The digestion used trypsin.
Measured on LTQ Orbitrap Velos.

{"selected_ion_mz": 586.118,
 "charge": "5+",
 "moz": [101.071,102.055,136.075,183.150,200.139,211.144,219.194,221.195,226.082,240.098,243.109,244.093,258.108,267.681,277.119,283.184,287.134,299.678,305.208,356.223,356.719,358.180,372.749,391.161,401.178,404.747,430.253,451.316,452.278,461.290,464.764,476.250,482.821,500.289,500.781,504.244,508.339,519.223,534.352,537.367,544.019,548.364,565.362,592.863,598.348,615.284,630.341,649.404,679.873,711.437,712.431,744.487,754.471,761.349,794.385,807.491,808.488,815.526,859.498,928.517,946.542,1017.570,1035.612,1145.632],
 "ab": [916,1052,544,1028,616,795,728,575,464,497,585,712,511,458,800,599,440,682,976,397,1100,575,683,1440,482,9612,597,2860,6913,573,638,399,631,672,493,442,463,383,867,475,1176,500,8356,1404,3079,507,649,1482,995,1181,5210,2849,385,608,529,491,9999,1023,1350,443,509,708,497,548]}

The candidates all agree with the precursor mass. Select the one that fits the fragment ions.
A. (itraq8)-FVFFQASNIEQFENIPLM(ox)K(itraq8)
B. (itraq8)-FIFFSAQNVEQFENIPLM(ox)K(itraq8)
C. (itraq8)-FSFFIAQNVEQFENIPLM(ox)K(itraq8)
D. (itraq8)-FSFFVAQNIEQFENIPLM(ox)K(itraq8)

Candidate B.

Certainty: very strong
What each peak is: {"y1": 451.32, "y2": 598.35, "y2++": 299.68, "y3": 711.44, "y3++": 356.22, "y4": 808.49, "y4++": 404.75, "y5++": 461.29, "y6": 1035.61, "b1": 452.28, "b2": 565.36, "b3": 712.43, "b4": 859.50, "b5": 946.54, "b6": 1017.57, "b7": 1145.63, "y2-CH4SO": 534.35, "y2-CH4SO++": 267.68, "y4-CH4SO": 744.49, "y4-CH4SO++": 372.75, "b5-H2O": 928.52, "a2": 537.37, "internal IP-CO": 183.15, "internal IP": 211.14, "internal EN-H2O": 226.08, "internal EQ-H2O": 240.10, "internal QN": 243.11, "internal EN": 244.09, "internal EQ": 258.11, "internal FE": 277.12, "internal SAQ": 287.13, "internal PLM(ox)": 358.18, "internal FEN": 391.16, "internal SAQN": 401.18, "internal VEQF": 504.24, "immonium Q": 101.07, "immonium E": 102.06}